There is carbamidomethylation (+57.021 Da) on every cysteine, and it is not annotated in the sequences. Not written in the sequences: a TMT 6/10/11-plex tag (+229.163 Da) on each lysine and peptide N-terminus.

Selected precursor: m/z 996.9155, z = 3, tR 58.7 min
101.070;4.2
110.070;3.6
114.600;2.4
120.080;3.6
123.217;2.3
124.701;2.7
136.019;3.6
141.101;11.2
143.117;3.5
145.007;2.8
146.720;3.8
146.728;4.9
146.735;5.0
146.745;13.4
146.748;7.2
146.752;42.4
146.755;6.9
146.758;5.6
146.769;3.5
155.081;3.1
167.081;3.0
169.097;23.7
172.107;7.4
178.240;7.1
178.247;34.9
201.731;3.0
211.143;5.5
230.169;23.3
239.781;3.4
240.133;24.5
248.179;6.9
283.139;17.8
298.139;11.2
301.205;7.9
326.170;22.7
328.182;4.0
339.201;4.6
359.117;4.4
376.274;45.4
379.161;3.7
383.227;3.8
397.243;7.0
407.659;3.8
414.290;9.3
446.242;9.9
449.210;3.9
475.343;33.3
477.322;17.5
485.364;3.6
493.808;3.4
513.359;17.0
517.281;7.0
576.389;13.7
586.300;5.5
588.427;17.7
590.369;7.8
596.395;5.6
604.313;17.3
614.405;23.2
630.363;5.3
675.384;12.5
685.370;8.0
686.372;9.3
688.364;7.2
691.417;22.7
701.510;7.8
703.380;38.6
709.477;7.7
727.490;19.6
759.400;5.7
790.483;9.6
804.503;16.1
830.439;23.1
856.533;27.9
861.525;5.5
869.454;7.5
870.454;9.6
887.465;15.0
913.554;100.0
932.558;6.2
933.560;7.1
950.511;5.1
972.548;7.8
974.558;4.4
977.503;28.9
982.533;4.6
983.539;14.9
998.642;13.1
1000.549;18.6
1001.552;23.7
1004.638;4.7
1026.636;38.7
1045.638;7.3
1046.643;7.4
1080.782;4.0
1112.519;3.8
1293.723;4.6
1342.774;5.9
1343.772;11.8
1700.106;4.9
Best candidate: ALVTLEGIPAAVPGQPAELQLN(deam)VTK [0.99]
Mods: deamidation on N22
Elemental formula: C130[13C]8H232N30[15N]2O40
Share of listed intensity explained: 43%
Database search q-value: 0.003
Observed mass: 2987.725 Da
Stretches of unproven order: P9-Q15, P16-E18
Annotated peaks: 101.07 imm. Q, 230.17 intact tag, 240.13 int(PAA), 283.14 int(PGQ), 298.14 int(PAE), 301.21 b1, 328.18 int(LN(deam)V), 339.20 int(GIPA), 376.27 y1, 414.29 b2, 477.32 y2, 485.36 a3, 513.36 b3, 576.39 y3, 596.40 b4-H2O, 614.41 b4, 691.42 y4, 709.48 b5-H2O, 727.49 b5, 804.50 y5, 856.53 b6, 913.55 b7, 932.56 y6, 933.56 y6 isotope, 998.64 a8, 1026.64 b8, 1045.64 y7, 1046.64 y7 isotope, 1342.77 y10

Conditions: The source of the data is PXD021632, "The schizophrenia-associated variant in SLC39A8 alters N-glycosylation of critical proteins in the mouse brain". The digestion used trypsin. How were the spectra acquired? On Orbitrap Fusion Lumos, using HCD.